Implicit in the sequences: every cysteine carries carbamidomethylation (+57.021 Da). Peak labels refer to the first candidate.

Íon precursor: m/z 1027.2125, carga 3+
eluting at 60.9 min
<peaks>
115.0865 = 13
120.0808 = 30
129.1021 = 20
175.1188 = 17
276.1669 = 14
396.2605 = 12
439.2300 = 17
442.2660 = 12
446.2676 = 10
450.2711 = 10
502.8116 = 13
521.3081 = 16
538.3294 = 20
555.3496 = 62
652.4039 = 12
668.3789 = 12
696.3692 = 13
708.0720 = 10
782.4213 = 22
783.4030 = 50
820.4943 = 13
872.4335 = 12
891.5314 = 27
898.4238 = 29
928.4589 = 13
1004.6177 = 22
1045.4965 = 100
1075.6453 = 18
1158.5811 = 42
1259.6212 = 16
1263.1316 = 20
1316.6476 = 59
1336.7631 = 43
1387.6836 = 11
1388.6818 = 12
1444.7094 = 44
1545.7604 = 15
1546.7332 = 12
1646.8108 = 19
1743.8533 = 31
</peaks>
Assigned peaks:
y_1 +R 175.12
y_2 +T 276.17
y_3 +Y 439.23
y_6 +GTV 696.37
y_7 +S 783.40
y_8 +D 898.42
y_9 +F 1045.50
y_10 +I 1158.58
y_11 +T 1259.62
y_12 +G 1316.65
y_13 +A 1387.68
y_14 +G 1444.71
y_15 +T 1545.76
y_16 +T 1646.81
y_17 +P 1743.85
y_17++ 872.43
y_25++ 1263.13
b_4 442.27
b_5 +I 555.35
b_6 +P 652.40
b_8 +PA 820.49
b_9 +A 891.53
b_9++ 446.27
b_10 +I 1004.62
b_10++ 502.81
b_11 +A 1075.65
b_11++ 538.33
b_13 +FN 1336.76
int. PPAAI 450.27
int. PPAAIA 521.31
Imm-F 120.08
y_13 iso1 1388.68
Sequences that fit:
#1 KVVDIPPAAIAFNPTTGAGTIFDSGTVYTR [secure, 99%]
Mods: none
Chemical formula: C140H219N35O43
Calculated monoisotopic mass: 3078.6026 Da
Precursor error: +4.2 ppm
Explained intensity: 88%
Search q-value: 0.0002
Measured neutral mass: 3078.616 Da
Order not fixed by the main ion series: K1-D4, P7-A8, F12-N13, G25-V27

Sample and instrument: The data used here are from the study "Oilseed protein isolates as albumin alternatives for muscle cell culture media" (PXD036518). The sample: organism: Brassica napus; material: rapeseed protein isolate; extract: alkaline extraction, acid precipitation, soluble at pH 7.2, ultrafiltration 3 kDa. Proteins were digested with trypsin. How were the spectra acquired? On Orbitrap Exploris 480, using HCD.